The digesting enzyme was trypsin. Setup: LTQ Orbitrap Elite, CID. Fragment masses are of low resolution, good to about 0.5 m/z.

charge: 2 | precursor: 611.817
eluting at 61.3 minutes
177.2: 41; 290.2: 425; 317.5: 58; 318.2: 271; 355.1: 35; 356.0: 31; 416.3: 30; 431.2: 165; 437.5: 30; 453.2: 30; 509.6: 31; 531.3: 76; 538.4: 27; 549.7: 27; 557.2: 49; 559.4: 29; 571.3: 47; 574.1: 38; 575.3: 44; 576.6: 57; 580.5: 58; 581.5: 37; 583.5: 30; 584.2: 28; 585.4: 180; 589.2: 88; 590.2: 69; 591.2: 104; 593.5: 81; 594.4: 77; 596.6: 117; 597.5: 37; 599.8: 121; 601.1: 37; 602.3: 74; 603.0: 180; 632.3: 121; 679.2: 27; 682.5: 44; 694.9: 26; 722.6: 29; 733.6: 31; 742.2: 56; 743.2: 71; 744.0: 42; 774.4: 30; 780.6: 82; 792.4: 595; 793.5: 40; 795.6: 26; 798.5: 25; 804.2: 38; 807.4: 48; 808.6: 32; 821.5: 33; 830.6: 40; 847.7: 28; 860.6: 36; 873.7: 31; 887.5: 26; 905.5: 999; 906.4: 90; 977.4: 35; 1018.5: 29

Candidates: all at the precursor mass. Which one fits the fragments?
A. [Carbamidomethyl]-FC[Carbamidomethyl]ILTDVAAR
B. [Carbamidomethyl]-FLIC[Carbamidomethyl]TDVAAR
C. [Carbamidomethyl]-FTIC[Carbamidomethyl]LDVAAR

(B)

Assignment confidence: good, 85%
Identified fragments: 177.2 = a1 | 290.2 = a2 | 318.2 = b2 | 416.3 = y4 | 431.2 = b3 | 453.2 = y8^2 | 531.3 = y5 | 591.2 = b4 | 603.0 = precursor-H2O^2 | 632.3 = y6 | 774.4 = y7-H2O | 792.4 = y7 | 793.5 = y7 M+1 | 807.4 = b6 | 887.5 = y8-H2O | 905.5 = y8 | 906.4 = b7 | 977.4 = b8 | 1018.5 = y9